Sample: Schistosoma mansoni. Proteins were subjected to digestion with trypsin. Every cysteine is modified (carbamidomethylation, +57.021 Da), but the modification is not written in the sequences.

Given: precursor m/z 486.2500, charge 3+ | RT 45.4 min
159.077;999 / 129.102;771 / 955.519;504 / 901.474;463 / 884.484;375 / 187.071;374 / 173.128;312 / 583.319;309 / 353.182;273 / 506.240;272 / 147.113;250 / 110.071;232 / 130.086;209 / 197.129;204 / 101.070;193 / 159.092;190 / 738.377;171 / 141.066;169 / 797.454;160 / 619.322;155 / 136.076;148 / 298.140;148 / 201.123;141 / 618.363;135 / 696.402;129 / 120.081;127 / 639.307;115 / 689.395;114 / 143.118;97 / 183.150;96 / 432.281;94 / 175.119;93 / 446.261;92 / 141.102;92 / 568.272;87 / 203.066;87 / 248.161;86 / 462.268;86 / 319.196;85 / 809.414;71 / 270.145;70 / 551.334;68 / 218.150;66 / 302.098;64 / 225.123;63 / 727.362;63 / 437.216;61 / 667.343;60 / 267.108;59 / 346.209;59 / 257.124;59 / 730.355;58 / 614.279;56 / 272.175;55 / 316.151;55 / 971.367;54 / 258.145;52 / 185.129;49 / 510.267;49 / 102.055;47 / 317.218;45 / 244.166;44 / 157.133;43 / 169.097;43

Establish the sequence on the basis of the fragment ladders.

Precursor m/z 486.2500, charge 3+, neutral mass 1455.728 Da.

y series, read from the C-terminus, beginning at water plus a proton (19.018):
y1 147.113: +128.095 = K
y2 218.150: +71.037 = A
y3 317.218: +99.068 = V
y4 446.261: +129.043 = E
y5 583.319: +137.058 = H
y6 696.402: +113.083 = L/I
y7 797.454: +101.052 = T
y8 884.484: +87.030 = S
y9 955.519: +71.035 = A
Last y -> MH+ (whole peptide): 501.22 = a gap, not read here

b series read N-terminus first; origin at a proton (1.007):
b? 187.071: +186.064 = possibly W, or A + D, or E + G
b? 302.098: +115.027 = D

Between the cleavages of b 302.098 and y 955.519, by the precursor mass: 200.13 = possibly L/I + S, or T + V

Partial sequence: {186.064}D{200.13}ASTLHEVAK. I and L are not distinguished.

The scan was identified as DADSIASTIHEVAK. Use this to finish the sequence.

DA weighs 186.064, for the gap of 186.064.
SI weighs 200.116, for the gap of 200.13.
The whole peptide comes to 1455.721 Da, against 1455.728 measured.

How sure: 0.99
Ion assignments: 102.055 -> imm E, 110.071 -> imm H, 129.102 -> y1-H2O, 130.086 -> y1-NH3, 147.113 -> y1, 157.133 -> int. IA-CO, 159.077 -> a2, 185.129 -> int. IA, 187.071 -> b2, 201.123 -> y2-NH3, 203.066 -> int. DS, 218.150 -> y2, 267.108 -> int. HE, 298.140 -> int. DSI-H2O, 302.098 -> b3, 316.151 -> int. DSI, 317.218 -> y3, 437.216 -> int. HEVA, 446.261 -> y4, 506.240 -> b10(2+), 583.319 -> y5, 696.402 -> y6, 797.454 -> y7, 884.484 -> y8, 955.519 -> y9